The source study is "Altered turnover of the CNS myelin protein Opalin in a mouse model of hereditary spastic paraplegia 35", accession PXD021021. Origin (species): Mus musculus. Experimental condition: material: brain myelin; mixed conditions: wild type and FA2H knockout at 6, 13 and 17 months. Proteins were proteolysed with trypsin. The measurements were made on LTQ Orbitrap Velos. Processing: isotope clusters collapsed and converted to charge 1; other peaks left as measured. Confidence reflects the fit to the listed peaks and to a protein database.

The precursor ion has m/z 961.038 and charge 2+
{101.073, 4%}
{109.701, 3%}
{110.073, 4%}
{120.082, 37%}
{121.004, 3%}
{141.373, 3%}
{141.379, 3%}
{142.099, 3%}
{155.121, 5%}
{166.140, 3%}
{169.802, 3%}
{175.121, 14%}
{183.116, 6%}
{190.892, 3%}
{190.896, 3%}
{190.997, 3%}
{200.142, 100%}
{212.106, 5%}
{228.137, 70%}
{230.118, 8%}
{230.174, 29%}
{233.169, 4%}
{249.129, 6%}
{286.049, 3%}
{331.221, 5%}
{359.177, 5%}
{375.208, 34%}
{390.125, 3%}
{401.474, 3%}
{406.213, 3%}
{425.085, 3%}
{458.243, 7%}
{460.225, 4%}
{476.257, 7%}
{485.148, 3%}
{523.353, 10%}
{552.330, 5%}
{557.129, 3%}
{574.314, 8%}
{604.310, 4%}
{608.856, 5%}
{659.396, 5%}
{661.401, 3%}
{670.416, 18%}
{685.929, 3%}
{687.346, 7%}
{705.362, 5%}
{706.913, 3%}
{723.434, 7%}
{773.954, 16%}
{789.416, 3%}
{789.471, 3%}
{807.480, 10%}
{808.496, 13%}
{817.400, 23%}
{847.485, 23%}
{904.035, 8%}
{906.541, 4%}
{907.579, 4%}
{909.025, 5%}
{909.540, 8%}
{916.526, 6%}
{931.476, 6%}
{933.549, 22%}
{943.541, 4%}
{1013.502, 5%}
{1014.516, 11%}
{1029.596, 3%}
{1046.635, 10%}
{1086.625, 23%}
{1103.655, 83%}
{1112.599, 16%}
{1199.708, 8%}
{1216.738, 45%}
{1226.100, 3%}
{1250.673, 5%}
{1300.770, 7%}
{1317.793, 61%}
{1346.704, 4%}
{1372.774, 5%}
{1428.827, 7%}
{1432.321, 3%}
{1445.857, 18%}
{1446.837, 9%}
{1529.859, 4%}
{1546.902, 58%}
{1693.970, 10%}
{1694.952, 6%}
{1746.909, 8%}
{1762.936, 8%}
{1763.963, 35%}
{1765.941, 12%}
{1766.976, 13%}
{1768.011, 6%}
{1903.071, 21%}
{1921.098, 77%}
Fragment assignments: 101.073 -> immonium Q | 120.082 -> immonium F | 175.121 -> y(1) | 200.142 -> a(2) | 212.106 -> int. TQ-H2O | 228.137 -> b(2) | 230.118 -> int. TQ | 230.174 -> tag ion | 249.129 -> int. FT | 375.208 -> b(3) | 458.243 -> b(4)-H2O | 476.257 -> b(4) | 552.330 -> y(8) 2+ | 604.310 -> b(5) | 659.396 -> y(10) 2+ | 687.346 -> b(6)-H2O | 705.362 -> b(6) | 723.434 -> y(11) 2+ | 773.954 -> y(12) 2+ | 847.485 -> y(13) 2+ | 904.035 -> y(14) 2+ | 916.526 -> y(6)-NH3 | 933.549 -> y(6) | 1029.596 -> y(7)-NH3 | 1046.635 -> y(7) | 1086.625 -> y(8)-NH3 | 1103.655 -> y(8) | 1199.708 -> y(9)-NH3 | 1216.738 -> y(9) | 1300.770 -> y(10)-NH3 | 1317.793 -> y(10) | 1428.827 -> y(11)-NH3 | 1445.857 -> y(11) | 1529.859 -> y(12)-NH3 | 1546.902 -> y(12) | 1693.970 -> y(13) | 1921.098 -> parent
What it could be:
* NLFTQTLGLGSQK[+229.1629]ER [confident]
Modifications: a TMT 6/10/11-plex tag on K13 | Bond coverage: 10 of 14 | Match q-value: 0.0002 | Organism: Mus musculus